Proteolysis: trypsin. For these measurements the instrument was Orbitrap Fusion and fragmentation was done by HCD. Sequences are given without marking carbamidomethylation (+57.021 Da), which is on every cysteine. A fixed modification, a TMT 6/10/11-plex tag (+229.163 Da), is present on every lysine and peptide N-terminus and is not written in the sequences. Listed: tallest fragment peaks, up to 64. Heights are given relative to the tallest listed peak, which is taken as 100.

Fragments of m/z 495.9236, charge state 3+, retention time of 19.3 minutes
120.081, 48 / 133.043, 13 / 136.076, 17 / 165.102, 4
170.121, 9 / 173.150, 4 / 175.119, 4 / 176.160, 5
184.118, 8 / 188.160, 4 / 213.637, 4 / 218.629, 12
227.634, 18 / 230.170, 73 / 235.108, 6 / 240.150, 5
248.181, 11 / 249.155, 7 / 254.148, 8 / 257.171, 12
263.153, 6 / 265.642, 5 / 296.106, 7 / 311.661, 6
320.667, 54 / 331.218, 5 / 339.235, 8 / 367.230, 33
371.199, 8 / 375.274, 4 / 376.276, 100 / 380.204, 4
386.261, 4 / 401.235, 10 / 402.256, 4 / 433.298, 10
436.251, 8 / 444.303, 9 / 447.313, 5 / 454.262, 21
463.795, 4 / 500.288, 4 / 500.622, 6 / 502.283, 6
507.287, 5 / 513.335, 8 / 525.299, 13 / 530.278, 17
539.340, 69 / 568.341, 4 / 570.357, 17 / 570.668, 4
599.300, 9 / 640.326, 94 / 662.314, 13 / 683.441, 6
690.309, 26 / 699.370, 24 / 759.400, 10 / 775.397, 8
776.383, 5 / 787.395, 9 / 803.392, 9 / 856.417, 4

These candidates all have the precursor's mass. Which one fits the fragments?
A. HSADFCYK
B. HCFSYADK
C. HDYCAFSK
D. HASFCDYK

Candidate A. The counts of b and y ions that match are 12 for A, 3 for B, 3 for C and 6 for D.

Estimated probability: 0.99
Peak annotations: 376.276: y(1) | 539.340: y(2) | 699.370: y(3) | 367.230: b(1) | 184.118: b(1)^2 | 454.262: b(2) | 227.634: b(2)^2 | 525.299: b(3) | 263.153: b(3)^2 | 640.326: b(4) | 320.667: b(4)^2 | 787.395: b(5) | 436.251: b(2)-18 | 218.629: b(2)-18^2 | 507.287: b(3)-18 | 254.148: b(3)-18^2 | 311.661: b(4)-18^2 | 339.235: a(1) | 759.400: a(5) | 120.081: imm(F) | 133.043: imm(C(cam)) | 136.076: imm(Y) | 230.170: cleaved tag
Apparently also in the isolation window: GNECLLGHK (3+), giving 401.235: b(2) | 513.335: y(2) | 530.278: b(3) | 570.357: y(3) | 683.441: y(4) | 690.309: b(4) | 803.392: b(5)